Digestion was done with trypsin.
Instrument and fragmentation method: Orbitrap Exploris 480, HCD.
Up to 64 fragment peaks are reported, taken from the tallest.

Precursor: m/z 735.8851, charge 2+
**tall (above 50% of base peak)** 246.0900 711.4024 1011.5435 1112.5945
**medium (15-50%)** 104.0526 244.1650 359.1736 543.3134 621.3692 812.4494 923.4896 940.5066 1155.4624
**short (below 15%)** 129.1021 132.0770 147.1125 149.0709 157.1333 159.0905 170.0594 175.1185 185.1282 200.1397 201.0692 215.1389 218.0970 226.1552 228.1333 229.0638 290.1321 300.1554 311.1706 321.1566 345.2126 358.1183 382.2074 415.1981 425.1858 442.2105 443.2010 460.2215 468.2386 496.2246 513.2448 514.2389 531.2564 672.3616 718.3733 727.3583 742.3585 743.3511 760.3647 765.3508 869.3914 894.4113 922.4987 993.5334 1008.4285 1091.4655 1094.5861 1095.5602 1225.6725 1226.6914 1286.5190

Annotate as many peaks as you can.
147.1125 = y1+ | 244.1650 = y2+ | 345.2126 = y3+ | 543.3134 = y5+ | 711.4024 = y7+ | 812.4494 = y8+ | 940.5066 = y9+ | 1011.5435 = y10+ | 1112.5945 = y11+ | 1225.6725 = y12+ | 246.0900 = b2+ | 359.1736 = b3+ | 460.2215 = b4+ | 531.2564 = b5+ | 760.3647 = b7+ | 129.1021 = y1-H2O+ | 226.1552 = y2-H2O+ | 922.4987 = y9-H2O+ | 923.4896 = y9-NH3+ | 993.5334 = y10-H2O+ | 1094.5861 = y11-H2O+ | 1095.5602 = y11-NH3+ | 229.0638 = b2-NH3+ | 442.2105 = b4-H2O+ | 513.2448 = b5-H2O+ | 742.3585 = b7-H2O+ | 218.0970 = a2+ | 200.1397 = NL-CO internal | 215.1389 = LT internal | 228.1333 = NL internal | 300.1554 = PTT internal | 104.0526 = Imm-M

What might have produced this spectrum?
MNLTAQTPAPTTPK
Estimated confidence: 0.99
Alternatives: n/a

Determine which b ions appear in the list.
b2, b3, b4, b5 and b7.